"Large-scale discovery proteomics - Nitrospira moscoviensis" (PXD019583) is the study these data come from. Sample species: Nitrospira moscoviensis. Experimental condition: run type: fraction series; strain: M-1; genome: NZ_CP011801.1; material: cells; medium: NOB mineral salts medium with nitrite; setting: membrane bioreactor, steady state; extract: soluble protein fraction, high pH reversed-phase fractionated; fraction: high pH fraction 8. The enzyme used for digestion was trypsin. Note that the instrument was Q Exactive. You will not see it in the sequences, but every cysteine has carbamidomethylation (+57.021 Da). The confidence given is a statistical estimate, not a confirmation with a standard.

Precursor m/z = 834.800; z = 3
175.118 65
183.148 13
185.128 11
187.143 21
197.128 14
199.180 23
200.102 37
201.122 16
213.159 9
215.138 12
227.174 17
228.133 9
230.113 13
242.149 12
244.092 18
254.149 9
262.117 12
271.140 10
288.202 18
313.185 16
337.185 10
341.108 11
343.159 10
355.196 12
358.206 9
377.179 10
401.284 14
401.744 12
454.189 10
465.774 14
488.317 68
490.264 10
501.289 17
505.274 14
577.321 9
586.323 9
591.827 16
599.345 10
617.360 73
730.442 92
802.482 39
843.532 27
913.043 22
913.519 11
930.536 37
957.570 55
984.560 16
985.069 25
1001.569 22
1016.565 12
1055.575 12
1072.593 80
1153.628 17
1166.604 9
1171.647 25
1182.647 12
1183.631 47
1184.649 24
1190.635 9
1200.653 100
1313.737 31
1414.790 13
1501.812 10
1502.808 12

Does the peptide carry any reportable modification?
None to report.

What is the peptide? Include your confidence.
KTQFLLAQASTIQDNLLESLLR [near certain]

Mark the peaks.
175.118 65 y_1+
183.148 13 n/a
185.128 11 internal-LA
187.143 21 internal-TI-CO
197.128 14 internal-TI-H2O
199.180 23 internal-LL-CO
200.102 37 internal-AQ
201.122 16 internal-SL
213.159 9 n/a
215.138 12 internal-TI
227.174 17 internal-LL
228.133 9 internal-NL
230.113 13 internal-TQ
242.149 12 internal-IQ
244.092 18 internal-QD
254.149 9 n/a
262.117 12 n/a
271.140 10 internal-AQA
288.202 18 y_2+
313.185 16 internal-LAQ
337.185 10 n/a
341.108 11 n/a
343.159 10 internal-DNL
355.196 12 n/a
358.206 9 b_3+
377.179 10 internal-TQF
401.284 14 y_3+
401.744 12 b_7++
454.189 10 n/a
465.774 14 b_8++
488.317 68 y_4+
490.264 10 internal-TQFL
501.289 17 b_9++
505.274 14 b_4+
577.321 9 n/a
586.323 9 b_11-H2O++
591.827 16 y_10-H2O++
599.345 10 y_5-H2O+
617.360 73 y_5+
730.442 92 y_6+
802.482 39 b_7+
843.532 27 y_7+
913.043 22 n/a
913.519 11 b_8-NH3+
930.536 37 b_8+
957.570 55 y_8+
984.560 16 b_9-NH3+
985.069 25 n/a
1001.569 22 b_9+
1016.565 12 n/a
1055.575 12 y_9-NH3+
1072.593 80 y_9+
1153.628 17 n/a
1166.604 9 n/a
1171.647 25 b_11-H2O+
1182.647 12 y_10-H2O+
1183.631 47 y_10-NH3+
1184.649 24 n/a
1190.635 9 n/a
1200.653 100 y_10+
1313.737 31 y_11+
1414.790 13 y_12+
1501.812 10 y_13+
1502.808 12 y_13+ M+1

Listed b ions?
b3, b4, b7, b8 and b9.

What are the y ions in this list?
y1, y2, y3, y4, y5, y6, y7, y8, y9, y10, y11, y12 and y13.